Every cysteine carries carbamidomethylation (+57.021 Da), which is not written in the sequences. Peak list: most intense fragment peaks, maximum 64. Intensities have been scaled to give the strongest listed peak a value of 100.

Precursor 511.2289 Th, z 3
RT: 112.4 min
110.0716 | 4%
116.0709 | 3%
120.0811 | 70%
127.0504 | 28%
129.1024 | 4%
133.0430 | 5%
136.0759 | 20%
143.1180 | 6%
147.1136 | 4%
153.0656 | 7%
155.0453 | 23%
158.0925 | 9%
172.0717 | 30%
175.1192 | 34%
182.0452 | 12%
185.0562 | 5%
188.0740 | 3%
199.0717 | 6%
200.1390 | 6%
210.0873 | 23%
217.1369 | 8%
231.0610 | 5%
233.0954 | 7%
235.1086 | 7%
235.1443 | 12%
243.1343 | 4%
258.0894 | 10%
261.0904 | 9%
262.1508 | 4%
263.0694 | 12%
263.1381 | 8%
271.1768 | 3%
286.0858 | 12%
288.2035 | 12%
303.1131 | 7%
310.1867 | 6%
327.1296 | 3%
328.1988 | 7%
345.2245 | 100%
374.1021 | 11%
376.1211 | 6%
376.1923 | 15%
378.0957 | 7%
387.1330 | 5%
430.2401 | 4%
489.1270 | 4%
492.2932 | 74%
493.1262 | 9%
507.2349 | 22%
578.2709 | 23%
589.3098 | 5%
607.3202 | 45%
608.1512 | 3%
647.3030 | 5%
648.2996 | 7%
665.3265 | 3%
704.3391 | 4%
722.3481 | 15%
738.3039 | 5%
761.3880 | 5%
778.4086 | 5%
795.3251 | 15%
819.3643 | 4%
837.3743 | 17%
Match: VYIETMGCAMNSR, 99%
Modifications: only the fixed ones; Formula: C62H102N18O21S3; Calculated mass: 1530.6629 Da; Mass error: +1.3 ppm; Matched intensity: 20%; Cleavages seen: 8 of 12; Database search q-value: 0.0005; Protein match: tRNA-2-methylthio-N(6)-dimethylallyladenosine synthase (miaB, P56131); Protein's organism: Helicobacter pylori; Neutral mass: 1530.665 Da
Explained peaks:
C(cam) immonium	133.04
Y immonium	136.08
y1-NH3	158.09
y1	175.12
a2	235.14
y2	262.15
b2	263.14
y3	376.19
y4	507.23
y5	578.27
y6	738.30
y7	795.33
Looks chimeric with: GNMEDM(+15.99)DDDFGLR, charge 3, m/z 510.87; its peaks: b2 172.07, y2 288.20, b3 303.11, y3 345.22, y4 492.29, y5 607.32, y6 722.35, y7 837.37

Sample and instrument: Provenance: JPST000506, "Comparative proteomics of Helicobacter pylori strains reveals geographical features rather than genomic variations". Conditions of this sample: organism: Helicobacter pylori. Protein cleavage by trypsin.